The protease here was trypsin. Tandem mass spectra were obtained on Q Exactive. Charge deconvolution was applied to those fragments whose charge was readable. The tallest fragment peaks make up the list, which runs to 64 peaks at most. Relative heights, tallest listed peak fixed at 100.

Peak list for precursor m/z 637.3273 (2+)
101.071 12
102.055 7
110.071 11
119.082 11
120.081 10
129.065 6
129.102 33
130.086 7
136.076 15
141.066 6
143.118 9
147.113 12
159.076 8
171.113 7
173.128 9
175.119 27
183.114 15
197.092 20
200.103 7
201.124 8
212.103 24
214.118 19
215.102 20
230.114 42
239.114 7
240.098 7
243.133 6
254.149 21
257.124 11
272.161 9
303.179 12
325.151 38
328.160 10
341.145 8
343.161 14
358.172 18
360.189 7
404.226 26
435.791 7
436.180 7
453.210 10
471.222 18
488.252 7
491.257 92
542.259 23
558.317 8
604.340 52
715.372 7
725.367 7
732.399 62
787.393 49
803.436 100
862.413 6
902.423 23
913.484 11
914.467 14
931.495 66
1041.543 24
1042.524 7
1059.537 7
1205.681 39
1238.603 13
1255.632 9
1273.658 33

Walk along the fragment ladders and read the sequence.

The precursor has m/z 637.3273 and charge 2+, which gives a neutral mass of 1272.640 Da.

Reading from the C-terminal end, the y series starts at water plus a proton (19.018):
y1 175.119: +156.101 = R
y2 303.179: +128.060 = Q
y3 404.226: +101.047 = T
y4 491.257: +87.031 = S
y5 604.340: +113.083 = L/I
y6 732.399: +128.059 = Q
y7 803.436: +71.037 = A
y8 931.495: +128.059 = Q
The whole peptide (MH+) lies 342.15 above the last y ion, matching a gap (residues unknown)

b series, read from the N-terminus, starting from a proton (1.007):
b2 215.102: +214.095 = a gap (could be D + V, in either order)
b3 343.161: +128.059 = Q
b4 471.222: +128.061 = Q
b5 542.259: +71.037 = A

So far the sequence reads [gap 214.095]QQAQLSTQR, with masses in place of the unread parts. L stands for leucine or isoleucine, which have the same mass.

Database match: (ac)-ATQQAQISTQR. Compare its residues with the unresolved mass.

214.095 = (ac)-AT (calculated 214.095)
Its calculated mass is 1272.642 Da, and the precursor gives 1272.640.

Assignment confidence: 99%
Marked peaks: 803.436 is y7+, 491.257 is y4+, 931.495 is y8+, 732.399 is y6+, 604.340 is y5+, 230.114 is internal TQ, 325.151 is b3-H2O+, 175.119 is y1+, 404.226 is y3+, 212.103 is internal TQ-H2O, 1041.543 is y9-H2O+, 542.259 is b5+, 197.092 is b2-H2O+, 215.102 is b2+, 358.172 is internal TQQ, 471.222 is b4+, 183.114 is internal IS-H2O, 914.467 is y8-NH3+, 343.161 is b3+, 101.071 is Imm-Q, 303.179 is y2+, 257.124 is internal QQ, 913.484 is y8-H2O+, 328.160 is internal QQA, 453.210 is b4-H2O+, 173.128 is internal IS-CO, 201.124 is internal IS, 715.372 is y6-NH3+, 200.103 is internal QA, 1042.524 is y9-NH3+